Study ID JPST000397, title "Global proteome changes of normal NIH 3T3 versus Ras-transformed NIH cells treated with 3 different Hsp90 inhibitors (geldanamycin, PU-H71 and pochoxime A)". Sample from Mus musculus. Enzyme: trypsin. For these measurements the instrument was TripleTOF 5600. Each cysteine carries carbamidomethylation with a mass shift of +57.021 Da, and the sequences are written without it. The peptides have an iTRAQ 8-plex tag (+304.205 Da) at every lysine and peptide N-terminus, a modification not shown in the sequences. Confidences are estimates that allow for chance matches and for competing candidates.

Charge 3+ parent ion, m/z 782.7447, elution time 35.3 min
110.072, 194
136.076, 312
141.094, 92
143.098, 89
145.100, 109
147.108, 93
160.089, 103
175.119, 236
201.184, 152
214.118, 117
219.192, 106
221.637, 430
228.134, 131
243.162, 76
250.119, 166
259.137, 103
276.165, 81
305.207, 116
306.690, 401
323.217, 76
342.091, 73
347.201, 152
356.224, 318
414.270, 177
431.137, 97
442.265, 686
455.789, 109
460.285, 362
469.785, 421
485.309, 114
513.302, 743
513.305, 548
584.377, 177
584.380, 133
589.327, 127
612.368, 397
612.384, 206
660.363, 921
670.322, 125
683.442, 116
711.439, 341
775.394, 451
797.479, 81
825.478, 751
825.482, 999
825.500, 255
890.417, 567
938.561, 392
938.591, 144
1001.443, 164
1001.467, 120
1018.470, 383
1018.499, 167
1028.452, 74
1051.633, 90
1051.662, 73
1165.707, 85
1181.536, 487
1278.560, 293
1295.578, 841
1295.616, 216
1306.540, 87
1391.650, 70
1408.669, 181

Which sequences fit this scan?
HAVVNLINYQDDAELATR
Confidence in the match: near certain, 99%

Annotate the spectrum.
{"b5": 825.482, "y6": 660.363, "y11": 1295.578, "b1": 442.265, "y8": 890.417, "b2": 513.305, "y10": 1181.536, "y7": 775.394, "b1^2": 221.637, "b6^2": 469.785, "b3^2": 306.690, "b6": 938.561, "y9": 1018.470, "y4": 460.285, "b4": 711.439, "b4^2": 356.224, "immonium Y": 136.076, "y11-NH3": 1278.560, "y1": 175.119, "b3": 612.384, "immonium H": 110.072, "y12": 1408.669, "a1": 414.270, "y9-NH3": 1001.443, "y3": 347.201, "a3": 584.380, "internal NL": 228.134, "y5": 589.327, "internal VN": 214.118, "a4": 683.442, "a2": 485.309, "y2-NH3": 259.137, "internal DDAE": 431.137, "b8": 1165.707, "y2": 276.165, "b7": 1051.662, "y12-NH3": 1391.650}